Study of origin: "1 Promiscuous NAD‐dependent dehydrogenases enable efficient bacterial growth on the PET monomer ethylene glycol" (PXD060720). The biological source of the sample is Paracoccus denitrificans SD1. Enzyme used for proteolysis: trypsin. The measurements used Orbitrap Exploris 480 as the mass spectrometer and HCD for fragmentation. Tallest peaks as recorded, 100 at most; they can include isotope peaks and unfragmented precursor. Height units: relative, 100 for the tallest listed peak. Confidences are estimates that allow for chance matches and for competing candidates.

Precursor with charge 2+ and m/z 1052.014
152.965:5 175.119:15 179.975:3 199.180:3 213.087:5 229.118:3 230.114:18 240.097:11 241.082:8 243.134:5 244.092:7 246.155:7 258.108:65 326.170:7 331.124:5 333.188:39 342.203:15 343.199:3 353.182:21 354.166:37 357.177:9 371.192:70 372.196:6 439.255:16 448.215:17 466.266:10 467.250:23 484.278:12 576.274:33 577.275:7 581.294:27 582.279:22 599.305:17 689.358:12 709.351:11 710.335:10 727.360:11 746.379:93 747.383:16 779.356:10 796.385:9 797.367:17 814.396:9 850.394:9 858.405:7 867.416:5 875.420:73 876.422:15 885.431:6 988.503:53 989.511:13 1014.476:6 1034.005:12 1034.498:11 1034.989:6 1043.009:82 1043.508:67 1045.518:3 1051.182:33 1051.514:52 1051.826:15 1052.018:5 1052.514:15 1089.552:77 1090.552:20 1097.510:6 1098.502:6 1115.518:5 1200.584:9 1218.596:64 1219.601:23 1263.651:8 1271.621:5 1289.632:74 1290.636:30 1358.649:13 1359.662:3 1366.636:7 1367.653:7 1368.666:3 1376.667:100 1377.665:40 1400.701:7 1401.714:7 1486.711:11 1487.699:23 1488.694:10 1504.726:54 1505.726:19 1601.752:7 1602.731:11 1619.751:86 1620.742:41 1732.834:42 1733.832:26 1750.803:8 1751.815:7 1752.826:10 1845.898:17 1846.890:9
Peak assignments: 1376.667 y13, 746.379 y7, 1619.751 y15, 1043.009 parent-H2O++, 1089.552 y10, 1289.632 y12, 875.420 y8, 371.192 b3, 1043.508 parent-H2O++ isotope, 258.108 b2, 1218.596 y11, 1504.726 y14, 988.503 y9, 1732.834 y16, 1620.742 y15 isotope, 1377.665 y13 isotope, 333.188 y3, 354.166 b3-NH3, 576.274 y5, 1290.636 y12 isotope, 581.294 b5-H2O, 1733.832 y16 isotope, 467.250 b4-NH3, 1487.699 y14-NH3, 1219.601 y11 isotope, 582.279 b5-NH3, 353.182 b3-H2O, 1090.552 y10 isotope, 1505.726 y14 isotope, 230.114 a2, 797.367 b7-NH3, 448.215 y4, 599.305 b5, 747.383 y7 isotope, 175.119 y1, 342.203 int(LLD), 876.422 y8 isotope, 989.511 y9 isotope, 1358.649 y13-H2O, 484.278 b4, 689.358 y6, 240.097 b2-H2O, 709.351 b6-H2O, 727.360 b6, 1486.711 y14-H2O, 1602.731 y15-NH3, 710.335 b6-NH3, 1752.826 b16-H2O, 1488.694 y14-NH3 isotope, 466.266 b4-H2O, 1200.584 y11-H2O, 357.177 int(LDQ), 814.396 b7, 796.385 b7-H2O, 241.082 b2-NH3, 1601.752 y15-H2O, 246.155 y2, 577.275 y5 isotope, 244.092 int(DQ), 885.431 b8, 1014.476 b9, 1097.510 b10-H2O, 372.196 b3 isotope, 1052.018 parent++, 867.416 b8-H2O, 1115.518 b10, 331.124 int(DQS), 243.134 int(EL), 1271.621 y12-H2O, 229.118 int(LD), 1359.662 y13-H2O isotope, 343.199 a3
Potential peptides:
  QELLDQSAETLEGLQDSAR: 0.99
Elemental formula: C86H143N25O36; Explained intensity: 86%; Backbone bonds with an ion: 17 of 18; From protein: RNA polymerase-binding transcription factor DksA (dksA, A1AZG5); Position in protein: 37-55